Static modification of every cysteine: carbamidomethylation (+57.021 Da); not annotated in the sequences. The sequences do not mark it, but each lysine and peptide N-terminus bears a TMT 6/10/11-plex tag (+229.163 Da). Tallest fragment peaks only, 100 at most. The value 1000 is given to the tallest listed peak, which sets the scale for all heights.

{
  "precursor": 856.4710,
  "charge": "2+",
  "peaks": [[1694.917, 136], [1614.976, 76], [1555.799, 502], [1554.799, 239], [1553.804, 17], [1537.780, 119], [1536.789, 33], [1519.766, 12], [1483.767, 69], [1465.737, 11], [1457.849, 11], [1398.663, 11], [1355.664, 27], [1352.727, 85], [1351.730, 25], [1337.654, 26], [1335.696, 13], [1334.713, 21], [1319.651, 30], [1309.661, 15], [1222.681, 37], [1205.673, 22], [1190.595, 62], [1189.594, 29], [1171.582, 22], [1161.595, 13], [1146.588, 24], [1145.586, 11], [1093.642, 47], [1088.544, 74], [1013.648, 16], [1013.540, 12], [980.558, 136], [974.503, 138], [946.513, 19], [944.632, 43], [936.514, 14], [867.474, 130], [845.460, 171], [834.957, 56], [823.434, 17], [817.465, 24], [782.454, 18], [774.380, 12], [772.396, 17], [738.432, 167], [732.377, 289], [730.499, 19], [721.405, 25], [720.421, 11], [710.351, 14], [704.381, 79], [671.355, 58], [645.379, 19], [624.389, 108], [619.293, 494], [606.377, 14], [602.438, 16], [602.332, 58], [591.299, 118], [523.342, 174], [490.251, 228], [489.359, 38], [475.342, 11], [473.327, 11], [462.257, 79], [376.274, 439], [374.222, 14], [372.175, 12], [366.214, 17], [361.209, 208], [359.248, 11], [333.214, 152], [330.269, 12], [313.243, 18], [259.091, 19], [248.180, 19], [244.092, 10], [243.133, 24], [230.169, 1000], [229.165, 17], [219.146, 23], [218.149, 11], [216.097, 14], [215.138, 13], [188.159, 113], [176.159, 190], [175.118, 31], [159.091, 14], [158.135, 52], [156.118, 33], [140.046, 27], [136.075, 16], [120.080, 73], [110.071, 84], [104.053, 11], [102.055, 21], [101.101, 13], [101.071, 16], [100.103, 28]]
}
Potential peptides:
#1 MEEILENTFK [almost certain, 99%]
Modifications: only the fixed ones
Calculated monoisotopic mass: 1710.9268 Da
Mass error: +0.4 ppm
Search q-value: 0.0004
Source protein: Fibronectin type-III domain-containing protein (NEMVEDRAFT_v1g242265, A7S1W3)
Species: Nematostella vectensis
Measured neutral mass: 1710.927 Da
Residues whose order the peaks leave open: none
Annotation: 102.055 [Imm-E] | 104.053 [Imm-M] | 120.080 [Imm-F] | 215.138 [internal EI-CO] | 216.097 [internal NT] | 230.169 [whole tag] | 243.133 [internal EI] | 244.092 [internal EN] | 259.091 [internal EE] | 333.214 [a1] | 359.248 [y1-NH3] | 361.209 [b1] | 372.175 [internal EEI] | 376.274 [y1] | 462.257 [a2] | 490.251 [b2] | 523.342 [y2] | 591.299 [a3] | 606.377 [y3-H2O] | 619.293 [b3] | 624.389 [y3] | 704.381 [a4] | 720.421 [y4-H2O] | 721.405 [y4-NH3] | 732.377 [b4] | 738.432 [y4] | 817.465 [a5] | 845.460 [b5] | 867.474 [y5] | 946.513 [a6] | 974.503 [b6] | 980.558 [y6] | 1088.544 [b7] | 1093.642 [y7] | 1161.595 [a8] | 1171.582 [b8-H2O] | 1189.594 [b8] | 1222.681 [y8] | 1351.730 [y9]

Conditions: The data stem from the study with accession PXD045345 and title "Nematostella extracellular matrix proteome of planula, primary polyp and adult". Sample source (organism): Nematostella vectensis. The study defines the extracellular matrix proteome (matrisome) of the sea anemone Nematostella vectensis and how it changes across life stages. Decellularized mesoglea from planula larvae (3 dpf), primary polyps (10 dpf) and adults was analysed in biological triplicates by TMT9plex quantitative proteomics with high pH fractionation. Sample conditions: material: decellularized mesoglea (extracellular matrix). The enzyme used for digestion was trypsin. MS/MS acquired on Q Exactive.